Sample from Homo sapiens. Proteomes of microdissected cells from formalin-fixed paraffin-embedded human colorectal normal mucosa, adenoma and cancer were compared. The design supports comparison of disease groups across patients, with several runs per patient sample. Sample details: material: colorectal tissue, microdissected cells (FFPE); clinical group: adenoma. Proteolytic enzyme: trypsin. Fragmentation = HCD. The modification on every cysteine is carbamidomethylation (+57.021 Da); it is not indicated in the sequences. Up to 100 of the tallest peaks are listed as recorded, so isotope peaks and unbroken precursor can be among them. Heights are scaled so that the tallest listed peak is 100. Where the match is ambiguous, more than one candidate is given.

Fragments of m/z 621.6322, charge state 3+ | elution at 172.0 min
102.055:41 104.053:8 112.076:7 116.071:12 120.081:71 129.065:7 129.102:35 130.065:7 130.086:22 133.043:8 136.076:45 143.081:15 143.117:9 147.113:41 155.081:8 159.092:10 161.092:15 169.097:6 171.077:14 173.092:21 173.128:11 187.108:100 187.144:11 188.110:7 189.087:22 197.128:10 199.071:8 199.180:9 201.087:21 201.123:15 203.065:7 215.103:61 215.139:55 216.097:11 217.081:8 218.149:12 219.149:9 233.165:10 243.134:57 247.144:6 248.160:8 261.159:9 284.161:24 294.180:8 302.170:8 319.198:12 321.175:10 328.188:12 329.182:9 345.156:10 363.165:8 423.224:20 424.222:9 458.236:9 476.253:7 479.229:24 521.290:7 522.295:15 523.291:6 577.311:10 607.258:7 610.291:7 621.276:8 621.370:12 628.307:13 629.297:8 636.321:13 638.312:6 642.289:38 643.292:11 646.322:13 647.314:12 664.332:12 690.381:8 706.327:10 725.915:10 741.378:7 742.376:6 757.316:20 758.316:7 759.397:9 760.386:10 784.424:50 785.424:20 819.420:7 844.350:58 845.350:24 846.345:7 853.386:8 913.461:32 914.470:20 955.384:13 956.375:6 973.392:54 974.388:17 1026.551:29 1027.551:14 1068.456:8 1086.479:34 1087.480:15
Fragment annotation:
E immonium: 102.055
F immonium: 120.081
y1-H2O: 129.102
y1-NH3: 130.086
C(cam) immonium: 133.043
Y immonium: 136.076
y1: 147.113
a2: 161.092
b2-H2O: 171.077
b2: 189.087
y2-NH3: 201.123
y2: 218.149
b3-H2O: 284.161
b3: 302.170
y3: 319.198
internal-NTL: 329.182
internal-FNT-H2O: 345.156
internal-FNT: 363.165
internal-TLFN: 476.253
y4: 479.229
y5: 642.289
y5 M+1: 643.292
b6-H2O: 646.322
b6: 664.332
y6: 757.316
y6 M+1: 758.316
b7-H2O: 759.397
b7-NH3: 760.386
y7: 844.350
y7 M+1: 845.350
y8-H2O: 955.384
y8-NH3: 956.375
y8: 973.392
y8 M+1: 974.388
y9-H2O: 1068.456
y9: 1086.479
y9 M+1: 1087.480
Interpretation: STLFNTLLESDYCTAK (99%)
Error: -1.1 ppm
Protein match: Nitric oxide-associated protein 1 (NOA1, Q8NC60)
Organism: Homo sapiens
Precursor neutral mass: 1861.875 Da
Order not shown by the fragments: S1-T2, F4-T6